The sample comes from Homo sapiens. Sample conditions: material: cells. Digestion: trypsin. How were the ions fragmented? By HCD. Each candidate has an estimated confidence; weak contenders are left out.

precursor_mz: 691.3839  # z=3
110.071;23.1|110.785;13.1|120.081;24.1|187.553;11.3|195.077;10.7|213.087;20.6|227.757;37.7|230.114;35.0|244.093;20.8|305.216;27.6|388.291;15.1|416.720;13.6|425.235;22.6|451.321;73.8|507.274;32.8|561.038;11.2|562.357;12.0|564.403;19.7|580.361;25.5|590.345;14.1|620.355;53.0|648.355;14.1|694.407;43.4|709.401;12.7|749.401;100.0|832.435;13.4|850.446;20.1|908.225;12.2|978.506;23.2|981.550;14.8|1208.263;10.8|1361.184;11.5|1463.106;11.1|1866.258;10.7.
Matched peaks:
| m/z | ion |
|---|---|
| 749.401 | b4 |
| 451.321 | y1 |
| 620.355 | b3 |
| 694.407 | y3 |
| 230.114 | int. TQ |
| 507.274 | b2 |
| 305.216 | cleaved tag |
| 580.361 | y2 |
| 978.506 | b6 |
| 244.093 | int. NE |
| 850.446 | b5 |
| 981.550 | y6 |
| 832.435 | b5-H2O |
| 562.357 | y2-H2O |
ID: [TMTpro]-SDLETQISSLNEK[TMTpro]
Probability correct: 99%
Modified residues: a TMTpro tag on the N-terminus and a TMTpro tag on K13
Theoretical neutral mass: 2071.1294 Da
Intensity explained: 61%
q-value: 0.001
Source protein: Uveal autoantigen with coiled-coil domains and ankyrin repeats (UACA, Q9BZF9)
Precursor neutral mass: 2071.130 Da